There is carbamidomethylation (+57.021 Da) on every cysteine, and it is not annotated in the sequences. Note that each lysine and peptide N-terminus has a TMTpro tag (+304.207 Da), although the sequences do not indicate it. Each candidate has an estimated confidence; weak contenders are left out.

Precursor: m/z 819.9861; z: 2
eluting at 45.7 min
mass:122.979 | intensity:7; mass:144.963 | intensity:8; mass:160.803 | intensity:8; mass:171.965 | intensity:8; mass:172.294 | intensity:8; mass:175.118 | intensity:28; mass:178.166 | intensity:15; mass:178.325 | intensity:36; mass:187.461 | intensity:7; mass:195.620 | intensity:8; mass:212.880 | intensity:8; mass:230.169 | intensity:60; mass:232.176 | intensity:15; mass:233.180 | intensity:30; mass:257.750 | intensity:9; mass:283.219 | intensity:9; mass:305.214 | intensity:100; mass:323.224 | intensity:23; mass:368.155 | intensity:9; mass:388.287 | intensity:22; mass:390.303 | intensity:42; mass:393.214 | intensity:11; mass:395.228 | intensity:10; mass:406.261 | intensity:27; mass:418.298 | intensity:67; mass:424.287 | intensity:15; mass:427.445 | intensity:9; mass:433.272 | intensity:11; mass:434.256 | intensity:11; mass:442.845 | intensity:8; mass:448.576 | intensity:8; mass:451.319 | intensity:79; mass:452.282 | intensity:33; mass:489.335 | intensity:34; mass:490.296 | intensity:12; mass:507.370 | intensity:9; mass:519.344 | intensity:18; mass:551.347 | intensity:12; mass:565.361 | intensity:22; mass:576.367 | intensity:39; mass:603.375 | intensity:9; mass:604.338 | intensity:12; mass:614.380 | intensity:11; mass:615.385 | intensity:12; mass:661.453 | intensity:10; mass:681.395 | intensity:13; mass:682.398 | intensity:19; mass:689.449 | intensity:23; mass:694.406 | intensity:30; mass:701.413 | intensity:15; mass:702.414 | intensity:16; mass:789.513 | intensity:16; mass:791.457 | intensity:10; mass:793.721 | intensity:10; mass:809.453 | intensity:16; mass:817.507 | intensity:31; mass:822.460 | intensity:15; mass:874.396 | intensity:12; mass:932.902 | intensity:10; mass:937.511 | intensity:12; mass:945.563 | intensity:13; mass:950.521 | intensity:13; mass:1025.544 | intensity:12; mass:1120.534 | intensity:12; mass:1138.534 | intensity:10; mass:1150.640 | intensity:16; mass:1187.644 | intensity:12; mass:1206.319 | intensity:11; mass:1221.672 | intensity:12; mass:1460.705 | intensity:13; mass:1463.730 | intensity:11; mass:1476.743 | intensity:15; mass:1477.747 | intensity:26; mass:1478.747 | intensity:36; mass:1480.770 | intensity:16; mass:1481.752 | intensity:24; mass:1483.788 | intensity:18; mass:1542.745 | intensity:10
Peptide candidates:
1. LASLQQENK [0.99]
Mods: only the fixed ones
Chemical formula: C59[13C]14H125N15[15N]4O22
Backbone bonds with an ion: 8 of 8
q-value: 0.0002
Source protein: Coiled-coil domain-containing protein 6 (CCDC6, Q16204)
Location: 63-71
Neutral mass: 1637.958 Da
Order taken from the database: none
Fragment annotation:
m/z 305.21: intact tag
m/z 451.32: y1
m/z 418.30: b1
m/z 390.30: a1
m/z 576.37: b3
m/z 489.34: b2
m/z 817.51: b5
m/z 694.41: y3
m/z 689.45: b4
m/z 565.36: y2
m/z 789.51: a5
m/z 1150.64: y7
m/z 822.46: y4
m/z 945.56: b6
m/z 950.52: y5
m/z 1221.67: y8
m/z 661.45: a4

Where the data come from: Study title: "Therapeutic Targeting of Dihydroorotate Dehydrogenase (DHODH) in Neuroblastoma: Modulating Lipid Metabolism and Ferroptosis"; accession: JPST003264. Source species: Homo sapiens. Sample details: strain: SK-N-BE(2)C; material: cells; medium: DMEM with 10% fetal bovine serum; mixed conditions: Regorafenib vs DMSO vehicle, DHODH shRNA knockdown vs LacZ control; fraction: fraction 7. Proteins were digested with trypsin. Which instrument and fragmentation? Orbitrap Fusion Lumos and HCD.